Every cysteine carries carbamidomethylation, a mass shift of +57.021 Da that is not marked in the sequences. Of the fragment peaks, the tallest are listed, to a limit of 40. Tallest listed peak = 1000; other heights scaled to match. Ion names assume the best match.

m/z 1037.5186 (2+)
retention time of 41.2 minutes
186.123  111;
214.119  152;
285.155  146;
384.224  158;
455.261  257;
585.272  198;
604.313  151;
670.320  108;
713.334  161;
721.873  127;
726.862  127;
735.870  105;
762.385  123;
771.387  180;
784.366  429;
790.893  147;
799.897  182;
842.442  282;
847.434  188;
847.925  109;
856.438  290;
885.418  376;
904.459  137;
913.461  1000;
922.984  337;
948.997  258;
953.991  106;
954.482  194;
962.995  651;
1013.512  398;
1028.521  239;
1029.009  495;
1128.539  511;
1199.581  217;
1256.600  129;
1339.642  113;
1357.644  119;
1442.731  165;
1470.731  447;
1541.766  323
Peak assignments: 604.313 (y6) | 922.984 (y18^2) | 585.272 (b5) | 713.334 (b6 +Q) | 784.366 (b7 +A) | 885.418 (b8 +T) | 1013.512 (b9 +K) | 1128.539 (b10 +D) | 1199.581 (b11 +A) | 1256.600 (b12 +G) | 1357.644 (b13 +T) | 1470.731 (b14 +I) | 735.870 (b14^2) | 1541.766 (b15 +A) | 771.387 (b15^2) | 799.897 (b16^2 +G) | 856.438 (b17^2 +L) | 913.461 (b18^2 +N) | 962.995 (b19^2 +V) | 1339.642 (b13-H2O) | 670.320 (b13-H2O^2) | 726.862 (b14-H2O^2) | 762.385 (b15-H2O^2) | 790.893 (b16-H2O^2) | 847.434 (b17-H2O^2) | 847.925 (b17-NH3^2) | 904.459 (b18-H2O^2) | 953.991 (b19-H2O^2) | 954.482 (b19-NH3^2) | 1442.731 (a14) | 1028.521 (precursor-H2O^2) | 1029.009 (precursor-NH3^2) | 186.123 (internal NV-CO) | 214.119 (internal NV) | 285.155 (internal GLN) | 384.224 (internal GLNV)
Top hit: NDAQRQATKDAGTIAGLNVM
Match probability: 0.99
Formula: C84H144N28O31S | Calculated mass: 2073.0273 Da | Explained intensity: 91% | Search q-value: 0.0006 | Protein match: Endoplasmic reticulum chaperone BiP (HSPA5, P11021) | Protein's organism: Homo sapiens | Precursor neutral mass: 2073.023 Da | Peptide ends: one end was not made by the enzyme | Stretches of unproven order: N1-D2, A3-R5

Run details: Source organism: Homo sapiens. Peptides were generated by digestion with chymotrypsin. Peptides were fragmented with HCD and the spectra were recorded on Q Exactive.